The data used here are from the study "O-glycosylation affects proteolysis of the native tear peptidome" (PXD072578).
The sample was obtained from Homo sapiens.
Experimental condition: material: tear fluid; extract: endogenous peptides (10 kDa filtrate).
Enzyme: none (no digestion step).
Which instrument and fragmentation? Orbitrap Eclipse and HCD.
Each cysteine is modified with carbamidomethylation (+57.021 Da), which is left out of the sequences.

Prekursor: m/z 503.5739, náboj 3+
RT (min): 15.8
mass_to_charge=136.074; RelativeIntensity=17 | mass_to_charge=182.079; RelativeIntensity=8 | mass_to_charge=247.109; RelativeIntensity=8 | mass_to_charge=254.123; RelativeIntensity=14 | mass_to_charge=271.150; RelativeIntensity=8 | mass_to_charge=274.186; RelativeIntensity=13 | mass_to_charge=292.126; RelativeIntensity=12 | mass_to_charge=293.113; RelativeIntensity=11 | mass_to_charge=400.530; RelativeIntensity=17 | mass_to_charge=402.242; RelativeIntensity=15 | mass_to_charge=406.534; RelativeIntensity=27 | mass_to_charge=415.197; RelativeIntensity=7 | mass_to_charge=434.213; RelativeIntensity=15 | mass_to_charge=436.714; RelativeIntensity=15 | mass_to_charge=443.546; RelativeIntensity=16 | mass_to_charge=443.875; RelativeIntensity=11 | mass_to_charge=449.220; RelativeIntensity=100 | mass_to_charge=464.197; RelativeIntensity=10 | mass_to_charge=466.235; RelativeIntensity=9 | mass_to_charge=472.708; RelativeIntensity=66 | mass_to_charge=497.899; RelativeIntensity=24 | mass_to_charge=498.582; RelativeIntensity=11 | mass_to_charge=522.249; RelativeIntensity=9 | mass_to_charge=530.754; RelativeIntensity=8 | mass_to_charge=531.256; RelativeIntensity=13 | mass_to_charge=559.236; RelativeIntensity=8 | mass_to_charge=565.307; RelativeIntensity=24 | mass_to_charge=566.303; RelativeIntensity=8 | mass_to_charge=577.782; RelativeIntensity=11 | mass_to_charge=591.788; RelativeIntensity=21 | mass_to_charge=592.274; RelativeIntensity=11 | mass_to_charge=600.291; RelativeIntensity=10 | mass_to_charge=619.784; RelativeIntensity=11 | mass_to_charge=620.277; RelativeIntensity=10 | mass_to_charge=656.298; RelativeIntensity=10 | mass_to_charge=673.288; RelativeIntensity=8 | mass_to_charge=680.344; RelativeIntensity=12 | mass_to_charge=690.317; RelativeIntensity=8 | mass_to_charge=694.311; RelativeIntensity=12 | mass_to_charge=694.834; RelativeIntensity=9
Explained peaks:
mz,ion
182.079,y1 +Y
466.235,y3 +RQ
565.307,y4 +V
680.344,y5 +D
619.784,y9++
271.150,b2 +NR
559.236,b4 +CQ
673.288,b5 +N
415.197,b6++ +R
472.708,b7++ +D
522.249,b8++ +V
600.291,b9++ +R
292.126,y2-H2O
293.113,y2-NH3
449.220,y3-NH3
531.256,y8-NH3++
254.123,b2-NH3
464.197,b7-NH3++
591.788,b9-NH3++
497.899,parent-NH3+++
136.074,immonium Y
Top candidate: NRCQNRDVRQY (0.99)
Modifications: only the fixed ones | Chemical formula: C59H97N25O20S | Theoretical neutral mass: 1507.7062 Da | Mass error: -4.2 ppm | Matched intensity: 64% | Backbone bonds with an ion: 8 of 10 | From protein: Lysozyme C (LYZ, P61626) | Organism: Homo sapiens | Precursor neutral mass: 1507.700 Da